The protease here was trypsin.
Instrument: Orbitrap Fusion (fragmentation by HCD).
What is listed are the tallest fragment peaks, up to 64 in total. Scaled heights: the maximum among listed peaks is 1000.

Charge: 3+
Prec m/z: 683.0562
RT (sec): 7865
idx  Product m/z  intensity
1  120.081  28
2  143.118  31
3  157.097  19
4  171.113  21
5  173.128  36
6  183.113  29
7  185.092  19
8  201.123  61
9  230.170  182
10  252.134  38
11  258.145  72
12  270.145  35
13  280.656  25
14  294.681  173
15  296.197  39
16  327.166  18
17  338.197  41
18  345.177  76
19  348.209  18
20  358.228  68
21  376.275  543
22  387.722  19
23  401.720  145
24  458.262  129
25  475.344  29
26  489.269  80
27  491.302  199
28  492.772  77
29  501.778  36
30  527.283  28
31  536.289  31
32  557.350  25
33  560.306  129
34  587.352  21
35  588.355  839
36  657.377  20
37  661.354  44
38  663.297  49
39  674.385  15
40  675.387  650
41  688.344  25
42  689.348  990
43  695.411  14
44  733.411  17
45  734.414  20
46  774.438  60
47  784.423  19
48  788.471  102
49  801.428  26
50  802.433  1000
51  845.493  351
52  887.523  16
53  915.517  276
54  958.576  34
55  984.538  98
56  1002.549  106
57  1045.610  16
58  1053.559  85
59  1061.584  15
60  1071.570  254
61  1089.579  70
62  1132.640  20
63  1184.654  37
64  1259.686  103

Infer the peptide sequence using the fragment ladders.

The precursor, m/z 683.0562 with charge state 3+, has neutral mass 2046.147 Da.

The y ions, taken from the C-terminus, build up from water plus a proton (19.018):
y1 376.275: +357.257 = K(+229.16)
y2 491.302: +115.027 = D
y3 588.355: +97.053 = P
y4 675.387: +87.032 = S
y5 788.471: +113.084 = L/I
y6 845.493: +57.022 = G
y7 958.576: +113.083 = L/I
y8 1045.610: +87.034 = S
y9 1132.640: +87.030 = S
Taking the last y ion from MH+ leaves 914.51 = a gap (residues unknown)

In the b series, reading runs from the N-terminus and begins at a proton (1.007):
b1 358.228: +357.221 = Q with the terminal +229.16
b2 489.269: +131.041 = M
b3 560.306: +71.037 = A
b4 689.348: +129.042 = E
b5 802.433: +113.085 = L/I
b6 915.517: +113.084 = L/I
b7 1002.549: +87.032 = S
b8 1089.579: +87.030 = S
b10 1259.686: +170.107 = maybe A + V, or G + L/I; order not shown

This spectrum was matched to (+229.16)-QMAEILSSLGISPDK(+229.16), which has a computed mass of 2046.144 Da. These steps cannot tell L from I.

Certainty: 99%
Peaks accounted for: 376.275: y1 | 491.302: y2 | 588.355: y3 | 294.681: y3++ | 675.387: y4 | 338.197: y4++ | 788.471: y5 | 845.493: y6 | 958.576: y7 | 1045.610: y8 | 1132.640: y9 | 358.228: b1 | 489.269: b2 | 560.306: b3 | 689.348: b4 | 802.433: b5 | 915.517: b6 | 1002.549: b7 | 1089.579: b8 | 1259.686: b10 | 657.377: y4-H2O | 784.423: b5-H2O | 984.538: b7-H2O | 1071.570: b8-H2O | 1184.654: b9-H2O | 661.354: a4 | 774.438: a5 | 887.523: a6 | 1061.584: a8 | 143.118: LG-CO internal | 157.097: SP-CO internal | 171.113: LG internal | 173.128: LS-CO internal | 183.113: LS-H2O internal | 185.092: SP internal | 201.123: LS internal | 258.145: SLG internal | 345.177: SSLG internal | 230.170: whole tag